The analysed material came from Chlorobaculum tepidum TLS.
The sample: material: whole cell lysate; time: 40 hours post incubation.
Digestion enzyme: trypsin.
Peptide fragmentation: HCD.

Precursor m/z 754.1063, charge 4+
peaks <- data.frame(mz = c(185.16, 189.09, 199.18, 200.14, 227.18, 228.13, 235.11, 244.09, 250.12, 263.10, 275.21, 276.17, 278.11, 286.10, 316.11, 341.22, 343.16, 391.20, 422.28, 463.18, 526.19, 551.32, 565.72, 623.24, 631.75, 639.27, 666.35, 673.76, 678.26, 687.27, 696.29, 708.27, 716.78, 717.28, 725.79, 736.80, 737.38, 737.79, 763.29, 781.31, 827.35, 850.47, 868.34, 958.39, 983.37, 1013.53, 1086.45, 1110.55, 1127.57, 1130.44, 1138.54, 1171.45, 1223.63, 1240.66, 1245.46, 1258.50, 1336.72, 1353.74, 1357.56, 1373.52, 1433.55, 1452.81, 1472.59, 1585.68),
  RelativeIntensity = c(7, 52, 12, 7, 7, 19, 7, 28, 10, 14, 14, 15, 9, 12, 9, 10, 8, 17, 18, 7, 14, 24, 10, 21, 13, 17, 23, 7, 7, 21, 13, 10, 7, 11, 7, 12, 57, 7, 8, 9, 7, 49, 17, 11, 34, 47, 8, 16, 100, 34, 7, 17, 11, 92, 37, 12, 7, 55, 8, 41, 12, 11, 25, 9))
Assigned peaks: {"275.21": "y2", "422.28": "y3", "551.32": "y4", "666.35": "y5", "737.38": "y6", "850.47": "y7", "1013.53": "y8", "1127.57": "y9", "1240.66": "y10", "1353.74": "y11", "1452.81": "y12", "189.09": "b2", "827.35": "b8", "1171.45": "b12", "1433.55": "b14", "717.28": "b14++", "781.31": "b15++", "1110.55": "y9-NH3", "1223.63": "y10-NH3", "1336.72": "y11-NH3", "286.10": "b3-H2O", "708.27": "b14-H2O++", "199.18": "internal-II-CO", "200.14": "internal-QV-CO", "227.18": "internal-II", "228.13": "internal-QV", "235.11": "internal-DF-CO", "244.09": "internal-DQ", "250.12": "internal-NY-CO", "263.10": "internal-DF", "276.17": "internal-FK", "278.11": "internal-NY", "316.11": "internal-ADE", "341.22": "internal-QVI", "343.16": "internal-DQV", "391.20": "internal-INY", "463.18": "internal-ADEF"}
Call: STDGDTHLGGDDFDQVIINYLADEFKK 99%
Formula: C132H197N33O48; Precursor error: -0.9 ppm; Explained intensity: 67%; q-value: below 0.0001; Neutral mass: 3012.396 Da; Order not fixed by the main ion series: S1-T2, D3-L8, G9-D12, F13-D14